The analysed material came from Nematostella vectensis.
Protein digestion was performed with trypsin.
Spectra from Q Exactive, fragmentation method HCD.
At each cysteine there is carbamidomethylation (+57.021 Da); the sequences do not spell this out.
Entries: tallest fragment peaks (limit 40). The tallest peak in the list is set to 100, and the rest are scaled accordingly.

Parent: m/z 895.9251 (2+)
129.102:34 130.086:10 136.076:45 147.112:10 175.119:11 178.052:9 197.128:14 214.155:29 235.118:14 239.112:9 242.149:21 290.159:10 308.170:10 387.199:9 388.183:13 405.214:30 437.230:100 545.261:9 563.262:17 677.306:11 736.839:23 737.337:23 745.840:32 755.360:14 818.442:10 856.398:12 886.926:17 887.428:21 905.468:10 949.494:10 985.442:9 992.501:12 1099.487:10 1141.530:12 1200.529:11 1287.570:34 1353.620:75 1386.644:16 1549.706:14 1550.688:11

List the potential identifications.
1. QLYVSTNEGSSYESVK	99%

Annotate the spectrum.
147.11 y1 | 856.40 y8 | 985.44 y9 | 1099.49 y10 | 1200.53 y11 | 1287.57 y12 | 1386.64 y13 | 1549.71 y14 | 242.15 b2 | 405.21 b3 | 129.10 y1-H2O | 130.09 y1-NH3 | 387.20 b3-H2O | 388.18 b3-NH3 | 214.16 a2 | 886.93 prec-H2O²⁺ | 887.43 prec-NH3²⁺ | 136.08 imm. Y

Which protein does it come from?
PKD domain-containing protein (NEMVEDRAFT_v1g245806, A7SK47), residues 182 to 197.